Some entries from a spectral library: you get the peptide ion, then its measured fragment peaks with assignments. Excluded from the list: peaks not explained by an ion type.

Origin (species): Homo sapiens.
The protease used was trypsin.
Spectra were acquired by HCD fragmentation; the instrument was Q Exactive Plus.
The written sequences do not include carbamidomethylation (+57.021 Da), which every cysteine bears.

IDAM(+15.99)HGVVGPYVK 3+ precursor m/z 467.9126
mz:110.072 int:70 = H immonium, mz:129.103 int:100 = y1-H2O, mz:130.087 int:61 = y1-NH3, mz:136.076 int:32 = Y immonium, mz:147.113 int:86 = y1, mz:201.124 int:30 = a2, mz:228.171 int:6 = y2-H2O, mz:229.119 int:17 = b2,
mz:246.182 int:28 = y2, mz:318.145 int:13 = int GPY, mz:334.108 int:8 = int DAM(+15.99), mz:409.248 int:5 = y3, mz:417.213 int:10 = int VGPY, mz:471.165 int:6 = int DAM(+15.99)H, mz:478.273 int:41 = y9++, mz:506.298 int:16 = y4,
mz:519.791 int:8 = y10-CH4SO++, mz:551.791 int:7 = y10++, mz:563.324 int:41 = y5, mz:587.313 int:8 = y11++, mz:612.823 int:29 = y12-CH4SO++, mz:644.823 int:19 = y12++, mz:761.463 int:10 = y7, mz:818.478 int:56 = y8,
mz:955.536 int:24 = y9
Certainty: 0.99

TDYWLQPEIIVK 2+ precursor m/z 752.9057
mz:101.071 int:4 = Q immonium, mz:102.055 int:5 = E immonium, mz:129.102 int:15 = y1-H2O, mz:130.086 int:8 = y1-NH3, mz:136.076 int:100 = Y immonium, mz:147.113 int:19 = y1, mz:159.092 int:34 = W immonium, mz:189.087 int:8 = a2,
mz:217.082 int:35 = b2, mz:246.182 int:8 = y2, mz:340.187 int:36 = int PEI, mz:352.150 int:3 = a3, mz:359.266 int:12 = y3, mz:380.145 int:32 = b3, mz:453.271 int:21 = int PEII, mz:465.176 int:3 = int DYW,
mz:468.244 int:4 = int LQPE, mz:472.350 int:10 = y4, mz:538.230 int:8 = a4, mz:552.339 int:10 = int PEIIV, mz:566.226 int:13 = b4, mz:679.311 int:8 = b5, mz:698.444 int:63 = y6, mz:808.494 int:14 = y7-H2O,
mz:809.479 int:29 = y7-NH3, mz:826.502 int:10 = y7, mz:939.589 int:29 = y8, mz:1125.666 int:10 = y9
Certainty: 0.99

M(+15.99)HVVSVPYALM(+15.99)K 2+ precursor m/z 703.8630
mz:110.072 int:43 = H immonium, mz:129.102 int:49 = y1-H2O, mz:130.086 int:21 = y1-NH3, mz:136.076 int:31 = Y immonium, mz:147.113 int:28 = y1, mz:221.103 int:82 = b2-CH4SO, mz:230.150 int:15 = y2-CH4SO, mz:257.107 int:10 = a2,
mz:267.090 int:8 = b2-H2O, mz:276.138 int:6 = y2-H2O, mz:285.102 int:100 = b2, mz:294.148 int:34 = y2, mz:320.172 int:41 = b3-CH4SO, mz:332.160 int:21 = int PYA, mz:343.234 int:11 = y3-CH4SO, mz:356.174 int:8 = a3,
mz:360.189 int:6 = int VPY, mz:384.169 int:82 = b3, mz:407.232 int:14 = y3, mz:419.240 int:6 = b4-CH4SO, mz:431.226 int:5 = int VPYA, mz:445.247 int:13 = int PYAL, mz:478.272 int:11 = y4, mz:483.239 int:23 = b4,
mz:552.262 int:12 = b5-H2O, mz:570.272 int:6 = b5, mz:592.280 int:6 = int PYALM(+15.99), mz:651.328 int:21 = b6-H2O, mz:669.340 int:17 = b6, mz:671.863 int:7 = prec-CH4SO++, mz:674.387 int:55 = y6-CH4SO, mz:738.386 int:53 = y6,
mz:773.456 int:7 = y7-CH4SO, mz:837.454 int:6 = y7, mz:860.491 int:19 = y8-CH4SO, mz:924.489 int:13 = y8, mz:959.556 int:33 = y9-CH4SO, mz:1000.486 int:12 = b9, mz:1023.555 int:22 = y9, mz:1058.625 int:17 = y10-CH4SO,
mz:1122.628 int:13 = y10
Certainty: 0.99

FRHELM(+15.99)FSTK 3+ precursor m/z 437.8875
mz:102.055 int:28 = E immonium, mz:110.072 int:100 = H immonium, mz:112.087 int:9 = R-NH3 immonium, mz:116.071 int:8 = y2-NH3++, mz:120.081 int:96 = F immonium, mz:129.102 int:97 = y1-H2O, mz:130.086 int:46 = y1-NH3, mz:147.113 int:50 = y1,
mz:248.161 int:9 = y2, mz:285.642 int:10 = b4++, mz:304.178 int:11 = b2, mz:342.184 int:12 = b5++, mz:415.702 int:15 = b6++, mz:441.235 int:15 = b3, mz:482.262 int:12 = y4, mz:570.283 int:36 = b4
Certainty: 0.99